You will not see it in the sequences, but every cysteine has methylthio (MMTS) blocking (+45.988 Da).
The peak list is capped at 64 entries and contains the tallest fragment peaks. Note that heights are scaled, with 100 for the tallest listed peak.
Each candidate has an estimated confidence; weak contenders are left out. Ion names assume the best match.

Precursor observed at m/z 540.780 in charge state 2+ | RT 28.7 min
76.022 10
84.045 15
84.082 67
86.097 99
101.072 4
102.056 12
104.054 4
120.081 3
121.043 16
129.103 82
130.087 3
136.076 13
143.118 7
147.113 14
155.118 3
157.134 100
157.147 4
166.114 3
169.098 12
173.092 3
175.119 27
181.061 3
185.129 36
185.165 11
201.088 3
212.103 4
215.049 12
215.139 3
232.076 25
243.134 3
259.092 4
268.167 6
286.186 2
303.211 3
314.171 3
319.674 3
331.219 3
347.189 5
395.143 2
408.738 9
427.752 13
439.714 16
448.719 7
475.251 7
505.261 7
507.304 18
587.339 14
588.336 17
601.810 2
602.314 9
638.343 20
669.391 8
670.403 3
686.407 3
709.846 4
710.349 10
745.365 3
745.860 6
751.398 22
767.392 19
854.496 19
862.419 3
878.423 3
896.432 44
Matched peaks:
- 84.045: immonium E-H2O
- 84.082: immonium K-NH3
- 86.097: immonium L/I
- 102.056: immonium E
- 104.054: immonium M
- 120.081: immonium F
- 157.134: a(2)
- 175.119: y(1)
- 185.129: b(2)
- 215.139: int IE-CO
- 243.134: int IE
- 259.092: int EE
- 286.186: y(2)-NH3
- 303.211: y(2)
- 314.171: b(3)
- 319.674: y(5)^2
- 439.714: y(7)-H2O^2
- 448.719: y(7)^2
- 505.261: y(8)^2
- 507.304: y(4)
- 638.343: y(5)
- 767.392: y(6)
- 878.423: y(7)-H2O
- 896.432: y(7)
Interpretation: AIEEMGFKR (prob. 0.99)
Modified residues: none; Formula: C47H77N13O14S; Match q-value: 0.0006; From protein: ATP-dependent RNA helicase DDX18 (Ddx18, Q8K363); Protein's organism: Mus musculus; Stretches of unproven order: G6-F7

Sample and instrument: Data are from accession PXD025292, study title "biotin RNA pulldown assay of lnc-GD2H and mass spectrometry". Sample from Mus musculus. The study asks which proteins bind the long non-coding RNA lnc-GD2H in mouse C2C12 myoblasts. Biotinylated lnc-GD2H RNA made by in vitro transcription was incubated with C2C12 protein extract and pulled down with streptavidin beads. A gel band differing from the antisense control was excised for MS identification. Biotinylated lnc-GD2H RNA pulldown from C2C12 protein extract with streptavidin magnetic beads; SDS-PAGE, Coomassie-stained differential band excised, in-gel digestion; LC-MS/MS on Q Exactive; UniProt search. Protease for the digest: trypsin. Instrument for these spectra: Q Exactive.